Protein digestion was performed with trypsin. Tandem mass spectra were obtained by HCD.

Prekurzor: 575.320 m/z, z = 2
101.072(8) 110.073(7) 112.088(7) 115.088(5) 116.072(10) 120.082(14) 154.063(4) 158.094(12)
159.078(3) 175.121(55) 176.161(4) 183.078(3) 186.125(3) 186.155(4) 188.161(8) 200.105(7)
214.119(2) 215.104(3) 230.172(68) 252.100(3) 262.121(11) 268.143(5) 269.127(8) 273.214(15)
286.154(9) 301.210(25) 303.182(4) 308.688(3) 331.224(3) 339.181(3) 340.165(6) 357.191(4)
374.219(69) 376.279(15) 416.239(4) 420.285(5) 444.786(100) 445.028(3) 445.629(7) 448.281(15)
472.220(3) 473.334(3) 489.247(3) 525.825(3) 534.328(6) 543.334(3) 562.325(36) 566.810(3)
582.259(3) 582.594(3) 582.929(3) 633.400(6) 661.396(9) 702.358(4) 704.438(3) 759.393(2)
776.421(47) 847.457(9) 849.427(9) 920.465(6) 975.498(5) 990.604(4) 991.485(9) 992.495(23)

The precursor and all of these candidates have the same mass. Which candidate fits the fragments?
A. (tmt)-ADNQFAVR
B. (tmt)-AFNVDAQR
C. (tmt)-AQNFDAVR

Option B, (tmt)-AFNVDAQR. How many b and y ions match? 5 for A, 12 for B and 4 for C.

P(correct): 99%
Peak annotations: 175.121: y1; 303.182: y2; 374.219: y3; 489.247: y4; 702.358: y6; 849.427: y7; 301.210: b1; 448.281: b2; 562.325: b3; 661.396: b4; 776.421: b5; 847.457: b6; 158.094: y1-NH3; 286.154: y2-NH3; 357.191: y3-NH3; 472.220: y4-NH3; 759.393: b5-NH3; 273.214: a1; 420.285: a2; 534.328: a3; 633.400: a4; 566.810: precursor-NH3^2+; 186.125: int NV-CO; 200.105: int AQ; 214.119: int NV; 215.104: int VD; 262.121: int FN; 101.072: imm. Q; 112.088: imm. R-NH3; 120.082: imm. F; 230.172: tag ion